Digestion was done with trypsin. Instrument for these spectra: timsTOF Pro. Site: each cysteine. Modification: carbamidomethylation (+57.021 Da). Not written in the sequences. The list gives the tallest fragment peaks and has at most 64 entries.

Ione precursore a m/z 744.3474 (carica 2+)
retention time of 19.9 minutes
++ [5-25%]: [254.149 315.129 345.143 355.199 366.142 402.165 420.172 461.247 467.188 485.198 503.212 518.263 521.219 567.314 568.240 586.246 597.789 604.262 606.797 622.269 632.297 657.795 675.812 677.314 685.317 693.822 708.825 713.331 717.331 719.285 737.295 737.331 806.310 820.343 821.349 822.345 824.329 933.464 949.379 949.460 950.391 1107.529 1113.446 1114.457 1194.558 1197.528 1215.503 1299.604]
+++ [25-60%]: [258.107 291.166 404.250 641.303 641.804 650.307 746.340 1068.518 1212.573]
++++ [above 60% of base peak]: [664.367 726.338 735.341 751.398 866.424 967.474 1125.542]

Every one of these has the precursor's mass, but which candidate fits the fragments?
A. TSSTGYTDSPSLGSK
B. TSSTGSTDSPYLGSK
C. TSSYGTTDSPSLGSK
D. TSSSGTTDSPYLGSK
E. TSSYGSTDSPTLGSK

Pick D, TSSSGTTDSPYLGSK. b and y ion matches: 8 for A, 17 for B, 8 for C, 20 for D and 8 for E.

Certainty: 99%
Matched peaks: 291.166: y3, 404.250: y4, 567.314: y5, 664.367: y6, 751.398: y7, 866.424: y8, 967.474: y9, 1068.518: y10, 1125.542: y11, 1212.573: y12, 606.797: y12++, 1299.604: y13, 650.307: y13++, 693.822: y14++, 420.172: b5, 521.219: b6, 622.269: b7, 737.295: b8, 824.329: b9, 1197.528: b12, 949.460: y9-H2O, 1107.529: y11-H2O, 1194.558: y12-H2O, 597.789: y12-H2O++, 641.303: y13-H2O++, 258.107: b3-H2O, 345.143: b4-H2O, 402.165: b5-H2O, 503.212: b6-H2O, 604.262: b7-H2O, 719.285: b8-H2O, 806.310: b9-H2O, 735.341: parent-H2O++, 518.263: internal-PYLGS, 641.804: y13-H2O++ M+1